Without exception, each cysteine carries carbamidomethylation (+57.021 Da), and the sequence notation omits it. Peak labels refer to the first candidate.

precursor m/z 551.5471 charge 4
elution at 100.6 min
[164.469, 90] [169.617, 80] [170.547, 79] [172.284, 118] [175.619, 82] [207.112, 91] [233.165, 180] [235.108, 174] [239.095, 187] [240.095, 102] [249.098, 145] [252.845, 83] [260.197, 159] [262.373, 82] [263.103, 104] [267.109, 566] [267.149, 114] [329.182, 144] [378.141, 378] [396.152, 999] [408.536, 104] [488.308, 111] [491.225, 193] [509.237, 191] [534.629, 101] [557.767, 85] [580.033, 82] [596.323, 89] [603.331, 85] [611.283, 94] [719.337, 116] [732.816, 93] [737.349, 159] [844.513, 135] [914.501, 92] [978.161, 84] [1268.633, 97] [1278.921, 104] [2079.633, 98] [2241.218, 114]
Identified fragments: int DF-28 (235.108); b2-18 (249.098); y2 (260.197); int DF (263.103); b2 (267.109); int LGSA (329.182); b3-18 (378.141); b3 (396.152); y4 (488.308); b4-18 (491.225); b4 (509.237); y5 (603.331); b6-18 (719.337); b6 (737.349); y7 (844.513)
Top hit: EHEIIDFFLGSALKDEVLK
Chance of being right: 90%
Other contenders: nothing close
Modifications: none; Molecular formula: C102H159N23O31; Mass error: +0.9 ppm; Matched intensity: 59%; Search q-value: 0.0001; Precursor neutral mass: 2202.159 Da; Residues whose order the peaks leave open: E1-H2, I5-D6, F7-A12, L13-K14, E16-V17, L18-K19

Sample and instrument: The protein sample was treated with trypsin for digestion. Instrument = Q Exactive.